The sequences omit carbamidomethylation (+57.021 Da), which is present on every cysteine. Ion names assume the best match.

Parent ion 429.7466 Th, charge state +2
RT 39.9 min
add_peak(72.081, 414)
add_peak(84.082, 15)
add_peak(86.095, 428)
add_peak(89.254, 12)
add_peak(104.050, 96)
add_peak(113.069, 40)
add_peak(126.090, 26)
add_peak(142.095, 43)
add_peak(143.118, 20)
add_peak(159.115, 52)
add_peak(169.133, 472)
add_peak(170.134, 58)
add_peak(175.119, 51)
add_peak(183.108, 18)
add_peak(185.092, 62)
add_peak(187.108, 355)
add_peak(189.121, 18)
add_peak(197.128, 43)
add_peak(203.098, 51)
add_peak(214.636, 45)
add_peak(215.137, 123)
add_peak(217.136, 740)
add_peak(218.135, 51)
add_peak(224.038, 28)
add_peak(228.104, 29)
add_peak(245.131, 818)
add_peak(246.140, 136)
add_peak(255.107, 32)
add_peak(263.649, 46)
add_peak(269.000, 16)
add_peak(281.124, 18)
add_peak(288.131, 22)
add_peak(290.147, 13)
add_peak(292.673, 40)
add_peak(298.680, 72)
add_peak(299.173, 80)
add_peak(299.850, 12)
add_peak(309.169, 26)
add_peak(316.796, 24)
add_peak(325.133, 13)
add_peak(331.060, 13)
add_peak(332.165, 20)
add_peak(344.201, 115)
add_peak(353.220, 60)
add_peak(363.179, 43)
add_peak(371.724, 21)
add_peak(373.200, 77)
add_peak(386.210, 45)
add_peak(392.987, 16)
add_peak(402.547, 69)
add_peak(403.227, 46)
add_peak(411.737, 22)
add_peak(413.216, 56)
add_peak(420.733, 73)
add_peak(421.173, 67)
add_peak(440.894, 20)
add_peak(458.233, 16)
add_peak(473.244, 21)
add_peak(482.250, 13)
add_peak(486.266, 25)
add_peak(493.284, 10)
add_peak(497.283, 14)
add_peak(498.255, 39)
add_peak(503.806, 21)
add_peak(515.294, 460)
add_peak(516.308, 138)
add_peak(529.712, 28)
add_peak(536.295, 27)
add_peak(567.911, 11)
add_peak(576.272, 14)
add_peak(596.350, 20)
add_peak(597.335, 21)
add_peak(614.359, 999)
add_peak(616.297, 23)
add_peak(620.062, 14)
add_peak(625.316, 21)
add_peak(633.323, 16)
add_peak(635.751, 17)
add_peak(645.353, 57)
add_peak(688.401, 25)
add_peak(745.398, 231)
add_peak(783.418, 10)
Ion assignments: 72.081 -> Imm-V, 86.095 -> Imm-L/I, 104.050 -> Imm-M, 169.133 -> internal-PV-CO, 175.119 -> y1, 185.092 -> internal-SP, 187.108 -> internal-VS, 197.128 -> internal-PV, 214.636 -> y4 2+, 217.136 -> a2, 245.131 -> b2, 298.680 -> y6-H2O 2+, 299.173 -> y6-NH3 2+, 344.201 -> b3, 373.200 -> y7 2+, 413.216 -> b4-H2O, 497.283 -> y5-H2O, 515.294 -> y5, 596.350 -> y6-H2O, 597.335 -> y6-NH3, 614.359 -> y6, 745.398 -> y7
Candidate sequences:
#1 LMVSPVGR	98%
Molecular formula: C37H67N11O10S | Theoretical neutral mass: 857.4793 Da | Precursor error: -0.8 ppm | Explained intensity: 73% | Bonds covered: 5 of 7 | Order not fixed by the main ion series: P5-G7

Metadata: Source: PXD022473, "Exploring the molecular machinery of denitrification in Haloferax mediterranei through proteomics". Organism(s): Haloferax mediterranei ATCC 33500. Sample conditions: strain: R-4 (ATCC 33500); material: membrane fraction (detergent micelles); genotype: wild type; treatment: anaerobic with 50 mM nitrate (denitrifying); time: 6 days anaerobic incubation; medium: 20% salt water with 0.5% yeast extract; extract: Triton X-100 solubilised membrane proteins; method: reversed-phase peptide LC, positive ESI QTOF, Auto MS/MS. Protein cleavage by trypsin. Fragmented using CID.